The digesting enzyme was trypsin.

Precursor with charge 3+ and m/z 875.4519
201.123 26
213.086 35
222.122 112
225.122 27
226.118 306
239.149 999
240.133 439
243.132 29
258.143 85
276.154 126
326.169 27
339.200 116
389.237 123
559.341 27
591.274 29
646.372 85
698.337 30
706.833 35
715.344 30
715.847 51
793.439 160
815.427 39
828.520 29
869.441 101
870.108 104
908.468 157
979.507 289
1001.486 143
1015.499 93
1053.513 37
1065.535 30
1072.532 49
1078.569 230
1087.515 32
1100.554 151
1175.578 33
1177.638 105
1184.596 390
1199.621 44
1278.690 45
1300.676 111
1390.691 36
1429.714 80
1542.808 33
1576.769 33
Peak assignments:
276.154: y2 +EK
389.237: y3 +L
559.341: y5 +GL
646.372: y6 +S
793.439: y7 +F
908.468: y8 +D
979.507: y9 +A
1078.569: y10 +V
1177.638: y11 +V
1278.690: y12 +T
1429.714: y13 +E[Cation:Na]
1542.808: y14 +L
1015.499: y18^2
1184.596: y21^2 +PQI
258.143: y2-18
1175.578: y21-18^2
239.149: b2-18
240.133: b2-17
715.344: b12-18^2
715.847: b12-17^2
1053.513: b19-17^2
869.441: parent-18^3
201.123: int TV
225.122: int LE-18
226.118: int PQ
243.132: int LE
339.200: int PQI
698.337: int PQITEE
Likeliest peptide: QKPQITEEQLETVVADFSGLLEK with a sodium ion in place of a proton (+21.982 Da) (unlocalised)
Confidence: probable
Alternatives: -
Neutral mass: 2623.334 Da